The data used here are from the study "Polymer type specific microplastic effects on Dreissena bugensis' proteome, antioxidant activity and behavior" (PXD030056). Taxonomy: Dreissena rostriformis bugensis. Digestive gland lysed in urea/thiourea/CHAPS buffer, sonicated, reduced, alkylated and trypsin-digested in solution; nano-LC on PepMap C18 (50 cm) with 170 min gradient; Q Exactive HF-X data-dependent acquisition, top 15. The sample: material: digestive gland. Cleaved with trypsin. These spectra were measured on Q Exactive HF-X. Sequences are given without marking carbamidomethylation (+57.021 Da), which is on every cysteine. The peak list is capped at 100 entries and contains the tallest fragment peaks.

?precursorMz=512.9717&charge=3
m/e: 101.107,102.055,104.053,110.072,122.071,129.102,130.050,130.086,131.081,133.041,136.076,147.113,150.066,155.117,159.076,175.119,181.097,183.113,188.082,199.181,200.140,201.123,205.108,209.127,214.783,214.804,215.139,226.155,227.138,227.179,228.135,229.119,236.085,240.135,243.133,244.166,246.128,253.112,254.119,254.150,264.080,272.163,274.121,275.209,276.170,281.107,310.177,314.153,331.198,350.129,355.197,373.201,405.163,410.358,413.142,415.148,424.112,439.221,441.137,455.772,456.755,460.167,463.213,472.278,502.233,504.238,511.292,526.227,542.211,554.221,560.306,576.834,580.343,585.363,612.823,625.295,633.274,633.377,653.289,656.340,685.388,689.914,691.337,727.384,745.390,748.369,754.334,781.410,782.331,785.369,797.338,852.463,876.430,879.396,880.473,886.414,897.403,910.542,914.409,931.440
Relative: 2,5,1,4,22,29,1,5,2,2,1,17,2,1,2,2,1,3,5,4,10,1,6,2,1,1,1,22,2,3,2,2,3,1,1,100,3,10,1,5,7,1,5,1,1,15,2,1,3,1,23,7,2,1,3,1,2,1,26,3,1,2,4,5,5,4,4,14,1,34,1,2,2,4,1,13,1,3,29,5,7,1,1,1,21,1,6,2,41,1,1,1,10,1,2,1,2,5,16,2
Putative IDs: {"GTLLIEPKPKEPSK": "55%", "GTLLIEPKPKESPK": "15%"}
Precursor neutral mass: 1535.893 Da
Interpreted peaks for the first candidate:
m/z 101.107: Imm-K
m/z 102.055: Imm-E
m/z 129.102: y1-H2O
m/z 130.086: y1-NH3
m/z 131.081: a2
m/z 147.113: y1
m/z 159.076: b2
m/z 244.166: a3
m/z 254.150: b3-H2O
m/z 272.163: b3
m/z 331.198: y3
m/z 355.197: internal-EPK
m/z 455.772: y8++
m/z 511.292: y9-H2O++
m/z 576.834: y10++
m/z 580.343: internal-PKPKE
m/z 633.377: y11++
m/z 685.388: y6
m/z 689.914: y12++
m/z 910.542: y8